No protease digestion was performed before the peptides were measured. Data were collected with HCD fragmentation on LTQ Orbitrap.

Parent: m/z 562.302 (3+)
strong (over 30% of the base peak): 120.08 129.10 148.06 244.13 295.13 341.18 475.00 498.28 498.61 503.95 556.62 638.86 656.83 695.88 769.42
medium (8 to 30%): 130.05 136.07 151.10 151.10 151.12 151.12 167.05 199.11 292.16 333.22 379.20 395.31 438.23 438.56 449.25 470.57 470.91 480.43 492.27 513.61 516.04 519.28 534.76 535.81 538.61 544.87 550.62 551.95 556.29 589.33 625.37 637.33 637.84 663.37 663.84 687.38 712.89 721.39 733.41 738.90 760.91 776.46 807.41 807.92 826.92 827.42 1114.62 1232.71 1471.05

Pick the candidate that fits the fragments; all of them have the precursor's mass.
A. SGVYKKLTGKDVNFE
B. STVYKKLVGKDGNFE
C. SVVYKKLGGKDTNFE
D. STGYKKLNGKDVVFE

Answer: A

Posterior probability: 0.99
Explained peaks:
| m/z | ion |
|---|---|
| 120.08 | Imm-F |
| 695.88 | b13++ |
| 148.06 | y1 |
| 295.13 | y2 |
| 769.42 | b14++ |
| 244.13 | b3 |
| 556.62 | prec-NH3+++ |
| 638.86 | b12++ |
| 130.05 | y1-H2O |
| 292.16 | YK internal |
| 687.38 | b13-NH3++ |
| 556.29 | prec-H2O+++ |
| 589.33 | b11++ |
| 721.39 | y12++ |
| 136.07 | Imm-Y |
| 760.91 | b14-NH3++ |
| 776.46 | b7 |
| 663.37 | b6 |